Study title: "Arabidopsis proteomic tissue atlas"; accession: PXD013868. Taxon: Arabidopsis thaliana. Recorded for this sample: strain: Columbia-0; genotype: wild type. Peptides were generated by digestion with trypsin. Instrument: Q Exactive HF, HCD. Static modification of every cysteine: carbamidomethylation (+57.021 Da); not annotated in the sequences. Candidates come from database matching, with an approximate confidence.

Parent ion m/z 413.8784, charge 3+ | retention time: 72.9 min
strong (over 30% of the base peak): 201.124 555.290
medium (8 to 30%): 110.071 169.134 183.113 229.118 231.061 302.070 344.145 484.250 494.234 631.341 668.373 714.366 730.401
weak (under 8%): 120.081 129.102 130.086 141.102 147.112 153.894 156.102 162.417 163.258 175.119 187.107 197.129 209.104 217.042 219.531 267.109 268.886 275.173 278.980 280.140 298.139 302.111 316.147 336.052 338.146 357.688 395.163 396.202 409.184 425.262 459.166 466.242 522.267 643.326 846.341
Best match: DLDDLLAAHEK
Assignment confidence: 99%
Not ruled out: n/a
Calculated mass: 1238.6143 Da
Mass error: -0.7 ppm
Bonds covered: 7 of 10
Observed mass: 1238.613 Da
Stretches of unproven order: D1-L2, A8-E10
Ions assigned: 110.071: immonium H; 129.102: y1-18; 130.086: y1-17; 147.112: y1; 201.124: a2; 209.104: internal-AH; 229.118: b2; 231.061: internal-DD; 267.109: internal-HE; 280.140: internal-AAH; 316.147: a3; 338.146: internal-AHE; 344.145: b3; 409.184: internal-AAHE; 459.166: b4; 466.242: y4-18; 484.250: y4; 555.290: y5; 668.373: y6